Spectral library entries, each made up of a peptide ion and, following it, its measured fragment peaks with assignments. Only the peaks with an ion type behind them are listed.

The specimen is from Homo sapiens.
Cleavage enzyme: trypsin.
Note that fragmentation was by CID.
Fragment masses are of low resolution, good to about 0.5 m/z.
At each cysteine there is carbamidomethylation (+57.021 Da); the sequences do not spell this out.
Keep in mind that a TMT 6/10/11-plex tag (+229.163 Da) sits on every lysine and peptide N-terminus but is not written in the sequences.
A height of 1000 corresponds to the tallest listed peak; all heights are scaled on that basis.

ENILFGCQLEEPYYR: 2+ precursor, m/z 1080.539
359.19 122 [b1]
445.30 93 [a2]
473.24 375 [b2]
474.29 109 [b2 iso1]
558.19 374 [a3]
581.14 143 [y4-NH3]
582.04 61 [y4-NH3 iso1]
586.22 542 [b3]
598.16 1000 [y4]
599.30 518 [y4 iso1]
699.31 579 [b4]
700.34 260 [b4 iso1]
727.25 432 [y5]
728.19 261 [y5 iso1]
846.36 377 [b5]
847.38 235 [b5 iso1]
903.35 86 [b6]
969.32 136 [y7]
1063.43 434 [b7]
1064.53 219 [b7 iso1]
1191.48 107 [b8]
1304.58 64 [b9]
1314.50 344 [y10]
1433.73 247 [b10]
1461.62 274 [y11]
1562.74 362 [b11]
1574.68 195 [y12]
P(correct): 99%

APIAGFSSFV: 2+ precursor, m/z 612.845
265.09 265 [y2]
301.21 184 [b1]
439.20 241 [y4]
511.36 325 [b3]
554.29 888 [a4]
582.27 153 [b4]
603.84 1000 [precursor-H2O 2+]
714.21 316 [y7]
786.33 468 [b6]
787.24 90 [b6 iso1]
873.34 185 [b7]
924.51 364 [y9]
942.49 672 [b8-H2O]
960.41 430 [b8]
P(correct): 99%

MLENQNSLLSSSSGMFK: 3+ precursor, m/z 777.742
376.29 432 [y1]
377.27 46 [y1 iso1]
523.47 1000 [y2]
571.38 343 [b8-H2O 2+]
580.36 252 [b8 2+]
603.22 61 [b3]
636.87 551 [b9 2+]
654.31 262 [y3]
655.32 45 [y3 iso1]
671.42 105 [b10-H2O 2+]
680.41 358 [b10 2+]
711.37 554 [y4]
714.86 245 [b11-H2O 2+]
758.45 386 [b12-H2O 2+]
798.43 348 [y5]
801.97 259 [b13-H2O 2+]
830.52 633 [b14-H2O 2+]
839.56 149 [b14 2+]
885.29 134 [y6]
886.45 39 [y6 iso1]
905.06 478 [b15 2+]
972.34 65 [y7]
978.62 455 [b16 2+]
1046.44 52 [b7]
1059.45 95 [y8]
1060.60 28 [y8 iso1]
1159.74 178 [b8]
1272.60 164 [b9]
1273.72 76 [b9 iso1]
1359.70 39 [b10]
P(correct): 99%